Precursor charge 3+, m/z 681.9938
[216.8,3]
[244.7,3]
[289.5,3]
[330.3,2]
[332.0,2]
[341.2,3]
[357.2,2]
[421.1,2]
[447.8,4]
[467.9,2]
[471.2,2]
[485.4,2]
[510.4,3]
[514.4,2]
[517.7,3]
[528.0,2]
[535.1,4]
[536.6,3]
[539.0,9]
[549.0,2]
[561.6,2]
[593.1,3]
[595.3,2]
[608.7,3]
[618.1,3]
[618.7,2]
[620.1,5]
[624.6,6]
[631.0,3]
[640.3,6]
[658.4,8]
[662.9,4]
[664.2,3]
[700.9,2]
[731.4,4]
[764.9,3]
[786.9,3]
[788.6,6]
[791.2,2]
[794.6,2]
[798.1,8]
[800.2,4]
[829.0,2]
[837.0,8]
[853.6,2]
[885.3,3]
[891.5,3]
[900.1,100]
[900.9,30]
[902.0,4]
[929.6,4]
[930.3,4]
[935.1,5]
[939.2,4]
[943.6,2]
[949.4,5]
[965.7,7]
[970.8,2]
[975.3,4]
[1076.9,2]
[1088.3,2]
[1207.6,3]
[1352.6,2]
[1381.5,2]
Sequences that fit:
#1 LMGFDVFYLTGSDEHGQK - near certain
Elemental formula: C92H134N22O29S
Theoretical neutral mass: 2042.9408 Da
Intensity explained: 31%
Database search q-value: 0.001
Species: Trichococcus patagoniensis
Ions assigned: y16 2+ at 900.1 | b17 2+ at 949.4 | y12 at 1381.5

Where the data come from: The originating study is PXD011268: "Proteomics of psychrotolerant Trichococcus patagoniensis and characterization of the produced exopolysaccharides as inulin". The sample is from Trichococcus patagoniensis. Recorded for this sample: strain: DSM 18806T; material: cells; treatment: growth at 0 °C; extract: French press lysate, in-gel tryptic digest; fraction: gel slice b. Proteolysis: trypsin. Precursors were fragmented using CID; instrument: LTQ Orbitrap. MS2 resolution: low (0.5 m/z tolerance).